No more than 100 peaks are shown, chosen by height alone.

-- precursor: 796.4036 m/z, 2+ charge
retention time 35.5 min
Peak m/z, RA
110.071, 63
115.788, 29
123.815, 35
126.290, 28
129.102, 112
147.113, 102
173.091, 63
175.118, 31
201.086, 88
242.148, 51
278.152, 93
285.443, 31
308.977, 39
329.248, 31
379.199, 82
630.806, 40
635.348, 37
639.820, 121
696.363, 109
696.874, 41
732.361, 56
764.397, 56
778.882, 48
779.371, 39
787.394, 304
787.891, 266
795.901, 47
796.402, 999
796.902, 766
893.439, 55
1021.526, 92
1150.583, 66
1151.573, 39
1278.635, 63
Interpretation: EALQEKEEQKTMK, probability 0.99
PTMs: none; Elemental formula: C66H114N18O25S; Matched intensity: 86%; Bond coverage: 10 of 12; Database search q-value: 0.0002
Peak annotations: 147.113: y1, 278.152: y2, 379.199: y3, 635.348: y5, 764.397: y6, 893.439: y7, 1021.526: y8, 1150.583: y9, 1278.635: y10, 639.820: y10 2+, 696.363: y11 2+, 201.086: b2, 129.102: y1-H2O, 630.806: y10-H2O 2+, 173.091: a2, 787.394: parent-H2O 2+, 796.402: parent 2+, 242.148: LQ internal, 787.891: parent-H2O 2+ 13C, 796.902: parent 2+ 13C

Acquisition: Species listed for the study: Homo sapiens and Mus musculus. Protein cleavage by trypsin. The mass spectrometer was Q Exactive.